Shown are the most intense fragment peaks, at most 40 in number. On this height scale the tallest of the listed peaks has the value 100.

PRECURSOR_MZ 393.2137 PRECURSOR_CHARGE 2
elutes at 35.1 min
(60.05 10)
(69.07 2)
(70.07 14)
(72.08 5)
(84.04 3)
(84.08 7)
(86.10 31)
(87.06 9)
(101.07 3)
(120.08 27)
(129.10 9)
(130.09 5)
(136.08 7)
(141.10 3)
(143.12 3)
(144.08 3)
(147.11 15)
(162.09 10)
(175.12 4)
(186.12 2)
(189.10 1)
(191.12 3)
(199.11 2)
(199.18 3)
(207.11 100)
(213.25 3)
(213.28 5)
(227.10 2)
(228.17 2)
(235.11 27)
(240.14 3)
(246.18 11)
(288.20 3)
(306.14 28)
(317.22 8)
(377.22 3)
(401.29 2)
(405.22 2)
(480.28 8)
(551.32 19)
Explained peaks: y1 147.11, y2 246.18, y3 317.22, y4 480.28, y5 551.32, b2 235.11, b3 306.14, y1-H2O 129.10, y1-NH3 130.09, y2-H2O 228.17, a1 60.05, a2 207.11, int AYAV 405.22, imm. V 72.08, imm. K-NH3 84.08, imm. F 120.08, imm. Y 136.08
Call: SFAYAVK, almost certain
Mods: none
Elemental formula: C38H56N8O10
Theoretical neutral mass: 784.4119 Da
Mass error: +1.2 ppm
Share of listed intensity explained: 72%
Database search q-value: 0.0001
Protein match: Large ribosomal subunit protein uL10 (rplJ, A0A3F3HHF4)
Location: 150-156
Species: Fructobacillus tropaeoli

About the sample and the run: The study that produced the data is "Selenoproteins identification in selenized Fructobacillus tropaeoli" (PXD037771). Source organism: Fructobacillus tropaeoli. The sample: strain: CRL 2034; material: cell-free extract; medium: MRSf; time: 24 h growth; extract: size-exclusion chromatography selenium peak fraction, trypsin digest. Protein digestion was performed with trypsin. The mass spectrometer used was Q Exactive HF, with HCD as the fragmentation method.